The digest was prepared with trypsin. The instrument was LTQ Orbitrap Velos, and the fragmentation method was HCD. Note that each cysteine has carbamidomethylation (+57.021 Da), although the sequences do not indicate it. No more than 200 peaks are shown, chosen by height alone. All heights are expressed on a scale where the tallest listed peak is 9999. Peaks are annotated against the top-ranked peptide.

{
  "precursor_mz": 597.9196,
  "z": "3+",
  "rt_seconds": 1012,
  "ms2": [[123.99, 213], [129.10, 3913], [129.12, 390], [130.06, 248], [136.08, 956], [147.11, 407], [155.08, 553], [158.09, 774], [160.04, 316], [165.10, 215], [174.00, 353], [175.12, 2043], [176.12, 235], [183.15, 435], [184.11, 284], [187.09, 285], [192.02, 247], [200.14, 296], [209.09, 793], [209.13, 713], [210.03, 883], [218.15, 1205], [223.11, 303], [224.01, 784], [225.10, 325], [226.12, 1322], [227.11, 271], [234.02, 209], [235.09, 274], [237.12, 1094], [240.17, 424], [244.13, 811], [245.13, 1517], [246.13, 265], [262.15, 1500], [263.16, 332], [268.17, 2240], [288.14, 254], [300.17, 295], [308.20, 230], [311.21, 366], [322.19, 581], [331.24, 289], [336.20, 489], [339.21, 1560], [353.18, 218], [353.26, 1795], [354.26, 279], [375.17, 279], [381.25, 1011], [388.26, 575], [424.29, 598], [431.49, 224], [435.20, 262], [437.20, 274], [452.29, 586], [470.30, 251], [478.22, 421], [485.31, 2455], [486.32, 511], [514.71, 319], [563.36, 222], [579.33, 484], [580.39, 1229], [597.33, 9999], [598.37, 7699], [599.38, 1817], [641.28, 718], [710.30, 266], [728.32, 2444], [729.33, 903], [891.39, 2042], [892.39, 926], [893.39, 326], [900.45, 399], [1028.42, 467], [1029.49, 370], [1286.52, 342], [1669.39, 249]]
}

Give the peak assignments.
175.12: y1
262.15: y2
478.22: y4
641.28: y5
728.32: y6
891.39: y7
1286.52: y11
244.13: b2
375.17: b3
158.09: y1-NH3
245.13: y2-NH3
710.30: y6-H2O
437.20: y7-H2O^2
226.12: b2-H2O
136.08: Imm-Y
176.12: y1 iso1
246.13: y2-NH3 iso1
263.16: y2 iso1
729.33: y6 iso1
892.39: y7 iso1
893.39: y7 iso2

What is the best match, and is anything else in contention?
{"DKMMNGSHYSYSESR": "almost certain"}

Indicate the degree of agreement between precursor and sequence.
The error is +1.0 ppm relative to the theoretical m/z of 597.9190.

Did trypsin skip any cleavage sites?
The enzyme failed to cut after K2, giving a count of 1.